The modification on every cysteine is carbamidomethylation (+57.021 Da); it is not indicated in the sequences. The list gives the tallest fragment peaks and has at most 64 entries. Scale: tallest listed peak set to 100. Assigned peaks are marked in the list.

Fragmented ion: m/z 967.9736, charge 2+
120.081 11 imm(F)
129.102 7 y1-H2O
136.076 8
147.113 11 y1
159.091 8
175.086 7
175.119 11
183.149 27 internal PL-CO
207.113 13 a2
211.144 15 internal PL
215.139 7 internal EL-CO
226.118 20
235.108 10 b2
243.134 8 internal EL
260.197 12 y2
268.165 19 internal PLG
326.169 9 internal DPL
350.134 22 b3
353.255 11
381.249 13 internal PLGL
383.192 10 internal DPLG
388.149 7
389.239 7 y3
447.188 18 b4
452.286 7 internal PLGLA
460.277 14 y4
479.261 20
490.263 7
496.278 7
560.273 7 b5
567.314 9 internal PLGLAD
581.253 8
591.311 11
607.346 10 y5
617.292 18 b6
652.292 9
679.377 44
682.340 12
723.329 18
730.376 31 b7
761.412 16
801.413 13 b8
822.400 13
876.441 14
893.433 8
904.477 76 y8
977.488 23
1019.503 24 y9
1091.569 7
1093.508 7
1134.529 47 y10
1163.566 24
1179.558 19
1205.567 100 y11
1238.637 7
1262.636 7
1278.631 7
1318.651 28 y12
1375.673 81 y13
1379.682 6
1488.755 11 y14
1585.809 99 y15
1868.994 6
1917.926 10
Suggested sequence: SFDPLGLADDPEAFAELK
Assignment confidence: secure, 99%
Molecular formula: C88H131N19O30
Theoretical neutral mass: 1933.9309 Da
Precursor error: +0.9 ppm
Matched intensity: 67%
Bonds covered: 14 of 17
Peptide ends: one end was not made by the enzyme
Stretches of unproven order: S1-F2, P11-A13

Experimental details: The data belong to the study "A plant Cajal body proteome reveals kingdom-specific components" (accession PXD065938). The sample was prepared from Nicotiana benthamiana. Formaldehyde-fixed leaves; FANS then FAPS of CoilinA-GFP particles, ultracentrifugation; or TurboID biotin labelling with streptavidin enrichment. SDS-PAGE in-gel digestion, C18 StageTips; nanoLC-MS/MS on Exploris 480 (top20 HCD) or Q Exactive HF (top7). Enzyme used for proteolysis: trypsin. Where isotope peaks gave a fragment's charge, it was converted to its singly charged m/z.